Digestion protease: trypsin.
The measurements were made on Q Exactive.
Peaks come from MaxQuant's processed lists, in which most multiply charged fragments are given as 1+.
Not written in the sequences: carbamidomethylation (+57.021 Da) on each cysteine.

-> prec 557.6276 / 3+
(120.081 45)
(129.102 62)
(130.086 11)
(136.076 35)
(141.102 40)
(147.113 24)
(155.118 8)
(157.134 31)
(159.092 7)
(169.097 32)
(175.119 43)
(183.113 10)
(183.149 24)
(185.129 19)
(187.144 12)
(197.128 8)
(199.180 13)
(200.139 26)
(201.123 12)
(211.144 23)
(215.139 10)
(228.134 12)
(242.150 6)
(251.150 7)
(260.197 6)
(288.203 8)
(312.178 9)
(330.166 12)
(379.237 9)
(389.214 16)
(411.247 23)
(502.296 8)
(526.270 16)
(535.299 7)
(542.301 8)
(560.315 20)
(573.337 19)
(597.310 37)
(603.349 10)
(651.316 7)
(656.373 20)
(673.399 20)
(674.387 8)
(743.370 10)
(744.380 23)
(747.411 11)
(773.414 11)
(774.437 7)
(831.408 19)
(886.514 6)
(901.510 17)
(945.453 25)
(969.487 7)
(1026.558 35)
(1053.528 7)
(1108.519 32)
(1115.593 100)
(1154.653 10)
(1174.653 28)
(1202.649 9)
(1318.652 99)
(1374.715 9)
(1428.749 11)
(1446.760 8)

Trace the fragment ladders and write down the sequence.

The precursor ion at m/z 557.6276 carries charge 3+, so its neutral mass is 1669.861 Da.

The y-ion series, read from the C-terminus, with a start of 19.018 (water plus a proton):
y1 175.119: +156.101 = R
y2 312.178: +137.059 = H
y3 411.247: +99.069 = V
y4 526.270: +115.023 = D
y5 597.310: +71.040 = A
y6 744.380: +147.070 = F
y7 831.408: +87.028 = S
y8 945.453: +114.045 = N
y9 1108.519: +163.066 = Y
y11 1318.652: +210.133 = perhaps L/I + P (order unknown)
Interval from the last y ion to the full peptide (MH+): 352.22 = a gap, left open

Together the steps give [gap 352.22][gap 210.133]YNSFADVHR, with each open stretch written as its mass.

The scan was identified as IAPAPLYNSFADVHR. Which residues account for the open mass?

- IAPA: calculated 352.211, observed 352.22
- PL: calculated 210.137, observed 210.133
The whole peptide comes to 1669.858 Da, against 1669.861 measured.

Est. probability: 0.99
Assigned peaks:
  175.119 y1
  312.178 y2
  411.247 y3
  526.270 y4
  597.310 y5
  744.380 y6
  831.408 y7
  945.453 y8
  1108.519 y9
  1318.652 y11
  185.129 b2
  651.316 y11-NH3^2
  157.134 a2
  379.237 int PAPL
  542.301 int PAPLY
  120.081 imm. F
  136.076 imm. Y